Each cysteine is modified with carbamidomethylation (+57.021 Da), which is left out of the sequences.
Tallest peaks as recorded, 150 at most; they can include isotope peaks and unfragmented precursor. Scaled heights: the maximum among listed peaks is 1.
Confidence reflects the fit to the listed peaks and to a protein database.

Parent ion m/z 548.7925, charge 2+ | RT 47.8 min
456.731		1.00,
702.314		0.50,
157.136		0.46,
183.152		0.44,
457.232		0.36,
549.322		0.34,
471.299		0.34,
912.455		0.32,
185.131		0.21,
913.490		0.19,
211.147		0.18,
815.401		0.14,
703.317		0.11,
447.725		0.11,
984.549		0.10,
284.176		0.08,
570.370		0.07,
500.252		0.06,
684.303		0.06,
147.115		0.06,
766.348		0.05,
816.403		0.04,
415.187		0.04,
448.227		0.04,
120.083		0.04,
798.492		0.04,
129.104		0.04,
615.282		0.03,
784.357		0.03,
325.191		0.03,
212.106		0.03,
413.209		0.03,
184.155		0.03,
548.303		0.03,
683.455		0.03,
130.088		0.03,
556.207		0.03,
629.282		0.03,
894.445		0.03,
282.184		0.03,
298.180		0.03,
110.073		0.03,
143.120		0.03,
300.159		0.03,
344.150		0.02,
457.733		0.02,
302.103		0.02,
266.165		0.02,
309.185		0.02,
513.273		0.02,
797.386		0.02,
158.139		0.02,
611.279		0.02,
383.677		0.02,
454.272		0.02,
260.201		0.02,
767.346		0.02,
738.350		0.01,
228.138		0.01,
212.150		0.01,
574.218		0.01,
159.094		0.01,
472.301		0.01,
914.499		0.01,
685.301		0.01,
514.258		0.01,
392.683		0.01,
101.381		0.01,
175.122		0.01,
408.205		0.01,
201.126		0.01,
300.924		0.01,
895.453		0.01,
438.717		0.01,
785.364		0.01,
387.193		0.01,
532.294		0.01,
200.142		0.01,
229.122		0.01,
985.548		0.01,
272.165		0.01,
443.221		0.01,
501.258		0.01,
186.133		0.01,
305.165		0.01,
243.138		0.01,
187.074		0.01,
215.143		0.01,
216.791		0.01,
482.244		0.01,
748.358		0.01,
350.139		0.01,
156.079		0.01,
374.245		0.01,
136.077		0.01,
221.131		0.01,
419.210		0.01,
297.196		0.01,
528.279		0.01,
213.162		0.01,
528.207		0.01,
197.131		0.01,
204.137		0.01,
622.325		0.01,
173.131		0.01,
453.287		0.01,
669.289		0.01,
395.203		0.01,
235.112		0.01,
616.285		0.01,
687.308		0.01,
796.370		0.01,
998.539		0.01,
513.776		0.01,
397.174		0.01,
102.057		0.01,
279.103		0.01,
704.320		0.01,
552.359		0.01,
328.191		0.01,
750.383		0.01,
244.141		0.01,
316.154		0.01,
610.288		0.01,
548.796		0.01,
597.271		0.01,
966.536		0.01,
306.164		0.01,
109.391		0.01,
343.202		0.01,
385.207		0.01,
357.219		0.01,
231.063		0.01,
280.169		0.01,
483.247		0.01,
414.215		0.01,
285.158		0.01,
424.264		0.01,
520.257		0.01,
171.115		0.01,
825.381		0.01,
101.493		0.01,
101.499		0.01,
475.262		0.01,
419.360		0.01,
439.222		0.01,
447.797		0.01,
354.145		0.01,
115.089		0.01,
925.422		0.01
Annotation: 102.06 -> imm. E, 110.07 -> imm. H, 129.10 -> y1-H2O, 130.09 -> y1-NH3, 147.12 -> y1, 157.14 -> a2, 158.14 -> a2 isotope, 173.13 -> IS-CO internal, 183.15 -> LP-CO internal, 184.16 -> LP-CO internal isotope, 185.13 -> b2, 186.13 -> b2 isotope, 201.13 -> IS internal, 211.15 -> LP internal, 212.15 -> LP internal isotope, 266.17 -> y2-H2O, 280.17 -> PIS-H2O internal, 282.18 -> b3, 284.18 -> y2, 298.18 -> PIS internal, 316.15 -> ISD internal, 354.15 -> SEH internal, 408.21 -> y7^2+, 413.21 -> PISD internal, 414.22 -> PISD internal isotope, 447.73 -> y8-H2O^2+, 448.23 -> y8-H2O^2+ isotope, 456.73 -> y8^2+, 457.23 -> y8^2+ isotope, 457.73 -> y8^2+ 2nd isotope, 482.24 -> y4-H2O, 483.25 -> y4-H2O isotope, 500.25 -> y4, 501.26 -> y4 isotope, 513.27 -> y9^2+, 513.78 -> y9^2+ isotope, 548.80 -> parent^2+, 597.27 -> y5-H2O, 615.28 -> y5, 616.29 -> y5 isotope, 629.28 -> PISDSE internal, 684.30 -> y6-H2O, 685.30 -> y6-H2O isotope, 702.31 -> y6, 703.32 -> y6 isotope, 704.32 -> y6 2nd isotope, 797.39 -> y7-H2O, 815.40 -> y7, 816.40 -> y7 isotope, 894.45 -> y8-H2O, 895.45 -> y8-H2O isotope, 912.46 -> y8
Top candidate: ALPISDSEHK (confidence 0.99)
Elemental formula: C47H77N13O17; Calculated monoisotopic mass: 1095.5560 Da; Bonds covered: 8 of 9; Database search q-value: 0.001; Protein match: L-lactate dehydrogenase (lctE, A0A1D2KFU4); Location: 284-293; Protein's organism: Brochothrix thermosphacta; Specificity: one end was not made by the enzyme; Residues the ladder does not order: S7-E8

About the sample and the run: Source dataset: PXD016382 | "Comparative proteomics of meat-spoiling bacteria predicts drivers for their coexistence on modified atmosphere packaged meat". Conditions of this sample: material: bacterial cells; medium: meat simulation medium; time: exponential growth phase. The protein sample was treated with trypsin for digestion. The spectra come from Q Exactive HF-X, and fragmentation was by HCD.